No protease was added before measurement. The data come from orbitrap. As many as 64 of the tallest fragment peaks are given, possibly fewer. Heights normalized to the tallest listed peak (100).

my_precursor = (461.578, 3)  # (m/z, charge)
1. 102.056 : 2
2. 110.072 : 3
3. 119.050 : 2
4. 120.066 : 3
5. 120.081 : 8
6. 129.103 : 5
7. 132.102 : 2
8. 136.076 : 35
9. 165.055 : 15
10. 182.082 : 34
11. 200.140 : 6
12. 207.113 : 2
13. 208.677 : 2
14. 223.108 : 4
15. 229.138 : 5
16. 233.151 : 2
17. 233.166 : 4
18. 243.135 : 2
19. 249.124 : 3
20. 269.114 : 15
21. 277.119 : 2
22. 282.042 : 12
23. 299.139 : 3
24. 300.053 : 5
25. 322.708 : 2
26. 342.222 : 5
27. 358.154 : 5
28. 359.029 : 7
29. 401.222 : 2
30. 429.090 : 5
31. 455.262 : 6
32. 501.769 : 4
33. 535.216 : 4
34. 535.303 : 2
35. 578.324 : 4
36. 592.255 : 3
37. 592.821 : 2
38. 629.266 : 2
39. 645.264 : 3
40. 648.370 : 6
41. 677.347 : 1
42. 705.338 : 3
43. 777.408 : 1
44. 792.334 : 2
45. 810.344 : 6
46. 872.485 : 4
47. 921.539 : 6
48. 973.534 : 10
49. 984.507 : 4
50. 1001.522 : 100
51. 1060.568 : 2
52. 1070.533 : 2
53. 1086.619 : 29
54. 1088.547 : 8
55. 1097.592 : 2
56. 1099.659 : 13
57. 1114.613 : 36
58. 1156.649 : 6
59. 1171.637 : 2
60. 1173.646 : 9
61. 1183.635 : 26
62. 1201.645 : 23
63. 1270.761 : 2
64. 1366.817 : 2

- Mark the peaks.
  182.082 y1 | 269.114 y2 | 872.485 b7 | 1001.522 b8 | 1114.613 b9 | 1201.645 b10 | 984.507 b8-NH3 | 1097.592 b9-NH3 | 1183.635 b10-H2O | 973.534 a8 | 1086.619 a9 | 1173.646 a10 | 243.135 int EI | 102.056 imm. E | 136.076 imm. Y

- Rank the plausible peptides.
  1. RRWKSSAEISY 99%

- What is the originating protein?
  Dapper homolog 1 (DACT1, Q9NYF0), residues 677 to 687.

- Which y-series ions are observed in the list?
  y1 and y2.

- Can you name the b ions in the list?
  b7, b8, b9 and b10.